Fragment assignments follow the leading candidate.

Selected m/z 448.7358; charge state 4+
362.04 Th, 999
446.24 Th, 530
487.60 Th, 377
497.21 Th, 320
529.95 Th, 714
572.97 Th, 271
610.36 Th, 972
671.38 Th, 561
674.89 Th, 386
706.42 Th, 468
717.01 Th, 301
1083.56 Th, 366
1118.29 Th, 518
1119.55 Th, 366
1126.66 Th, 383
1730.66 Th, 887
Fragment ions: 706.42 y6, 610.36 y11^2, 674.89 y12^2 +E
Candidate: GEEQEAGKKEFIEAVK
P(correct): 60%
Precursor neutral mass: 1790.914 Da

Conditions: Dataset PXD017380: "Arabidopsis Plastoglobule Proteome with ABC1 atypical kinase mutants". Source organism: Arabidopsis thaliana. Experimental condition: strain: Col-0; time: 2.5 weeks growth; medium: soil, 16 hour photoperiod. Enzyme: trypsin. Instrument for these spectra: Q Exactive.